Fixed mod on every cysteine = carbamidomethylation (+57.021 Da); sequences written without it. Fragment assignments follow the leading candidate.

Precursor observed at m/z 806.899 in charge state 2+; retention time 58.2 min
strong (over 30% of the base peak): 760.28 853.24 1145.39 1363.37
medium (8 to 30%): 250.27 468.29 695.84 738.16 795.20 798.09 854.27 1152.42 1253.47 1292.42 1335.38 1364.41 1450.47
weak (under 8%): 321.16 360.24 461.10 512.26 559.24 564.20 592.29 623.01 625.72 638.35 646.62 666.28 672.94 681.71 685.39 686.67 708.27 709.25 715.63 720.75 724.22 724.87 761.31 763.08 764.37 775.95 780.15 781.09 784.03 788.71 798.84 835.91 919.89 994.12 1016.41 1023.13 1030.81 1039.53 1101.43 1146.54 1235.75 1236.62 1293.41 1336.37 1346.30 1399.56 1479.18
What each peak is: {"y2": 250.27, "y4": 468.29, "y6": 760.28, "y9": 1101.43, "y11": 1450.47, "b3": 512.26, "b5": 738.16, "b6": 853.24, "b7": 1016.41, "b8": 1145.39, "b9": 1292.42, "b10": 1363.37, "b4-NH3": 592.29, "a10": 1335.38, "precursor-H2O++": 798.09, "y6 M+1": 761.31, "b6 M+1": 854.27, "b8 M+1": 1146.54, "b9 M+1": 1293.41, "b10 M+1": 1364.41}
Sequence: R(+6)WYPEDYEFAPK(+6)
Chance of being right: 99%
Other possibilities: none
Calculated monoisotopic mass: 1611.7761 Da | Protein: Oligoribonuclease, mitochondrial (Rexo2, Q9D8S4) | Organism: Mus musculus

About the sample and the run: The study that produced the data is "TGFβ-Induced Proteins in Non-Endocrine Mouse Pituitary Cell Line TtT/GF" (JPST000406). The specimen is from Mus musculus. The sample: strain: TtT/GF; material: cultured cells; silac mix: vehicle (light) and SB431542 TGFβ receptor I inhibitor (heavy); fraction: fraction 5. Peptides were generated by digestion with trypsin. Instrument | LTQ Orbitrap. Fragment m/z values are accurate only to about 0.5.